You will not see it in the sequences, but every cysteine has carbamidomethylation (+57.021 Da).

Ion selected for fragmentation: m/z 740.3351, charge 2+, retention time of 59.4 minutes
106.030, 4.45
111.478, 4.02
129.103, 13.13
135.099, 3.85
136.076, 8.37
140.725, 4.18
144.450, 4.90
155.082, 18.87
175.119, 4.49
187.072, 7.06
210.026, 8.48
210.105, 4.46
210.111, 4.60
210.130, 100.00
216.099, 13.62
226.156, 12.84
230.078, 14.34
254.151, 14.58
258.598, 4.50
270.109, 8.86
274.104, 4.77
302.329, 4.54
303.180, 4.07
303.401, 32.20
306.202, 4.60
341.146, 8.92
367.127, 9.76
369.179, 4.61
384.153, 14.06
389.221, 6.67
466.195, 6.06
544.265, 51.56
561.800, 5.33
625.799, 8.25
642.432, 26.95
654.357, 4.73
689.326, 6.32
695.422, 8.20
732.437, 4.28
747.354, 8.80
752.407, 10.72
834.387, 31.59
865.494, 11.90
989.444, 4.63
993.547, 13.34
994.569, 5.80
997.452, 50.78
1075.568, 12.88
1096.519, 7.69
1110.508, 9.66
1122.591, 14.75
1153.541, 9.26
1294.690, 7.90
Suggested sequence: DNPGVYSGQW[Oxidation]QGR
Match confidence: 0.70
Observed mass: 1478.656 Da
Interpreted peaks: 136.076 is imm. Y | 175.119 is y1+ | 230.078 is b2+ | 254.151 is internal PGV | 367.127 is b4-NH3+ | 384.153 is b4+ | 466.195 is b5-NH3+ | 544.265 is y4-H2O+ | 625.799 is y11++ | 747.354 is y6+ | 834.387 is y7+ | 997.452 is y8+ | 1096.519 is y9+ | 1153.541 is y10+

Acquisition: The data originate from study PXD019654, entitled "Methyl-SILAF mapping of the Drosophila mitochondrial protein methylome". The sample material stems from Drosophila melanogaster. Proteolytic enzyme: trypsin. The data were collected using HCD fragmentation.